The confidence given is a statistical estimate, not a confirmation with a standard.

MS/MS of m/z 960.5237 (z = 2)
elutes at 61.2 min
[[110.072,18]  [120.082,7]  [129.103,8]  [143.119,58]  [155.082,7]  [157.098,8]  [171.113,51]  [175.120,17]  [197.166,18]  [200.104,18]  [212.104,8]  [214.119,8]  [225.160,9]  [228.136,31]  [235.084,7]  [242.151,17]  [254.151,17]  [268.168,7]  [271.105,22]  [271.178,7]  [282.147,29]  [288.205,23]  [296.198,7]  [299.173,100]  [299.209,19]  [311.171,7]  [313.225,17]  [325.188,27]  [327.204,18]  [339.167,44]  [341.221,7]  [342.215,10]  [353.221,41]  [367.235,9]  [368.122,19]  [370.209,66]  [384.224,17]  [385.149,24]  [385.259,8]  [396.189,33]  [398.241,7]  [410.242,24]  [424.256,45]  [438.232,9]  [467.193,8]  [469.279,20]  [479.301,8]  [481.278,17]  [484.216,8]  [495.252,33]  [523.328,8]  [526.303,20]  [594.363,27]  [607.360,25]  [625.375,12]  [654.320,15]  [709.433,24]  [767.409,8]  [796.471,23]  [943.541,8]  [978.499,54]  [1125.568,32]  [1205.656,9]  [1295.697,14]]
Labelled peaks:
271.105	y2 +HD
385.149	y3 +N
484.216	y4 +V
654.320	y6 +GL
767.409	y7 +L
978.499	y9 +PN
1125.568	y10 +F
1295.697	y12 +GI
171.113	b2 +GL
299.173	b3 +Q
370.209	b4 +A
469.279	b5 +V
526.303	b6 +G
625.375	b7 +V
368.122	y3-NH3
467.193	y4-NH3
282.147	b3-NH3
607.360	b7-H2O
143.119	a2
271.178	a3
342.215	a4
129.103	internal VG-CO
157.098	internal VG
200.104	internal QA
212.104	internal PN
214.119	internal VN
228.136	internal NL
242.151	internal LQ
325.188	internal PNL
327.204	internal LVN
384.224	internal GLVN
398.241	internal NLGL
594.363	internal PNLGLV
110.072	imm. H
120.082	imm. F
Best match: GLQAVGVGIFPNLGLVNHD
Conf.: almost certain
Calculated mass: 1919.0265 Da; Intensity explained: 62%; Backbone bonds with an ion: 13 of 18; Organism: Homo sapiens; Precursor neutral mass: 1919.033 Da; Residues the ladder does not order: G1-L2, G8-I9, P11-N12, G14-L15, H18-D19

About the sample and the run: The sample comes from Homo sapiens. MS2 fragmentation method: HCD.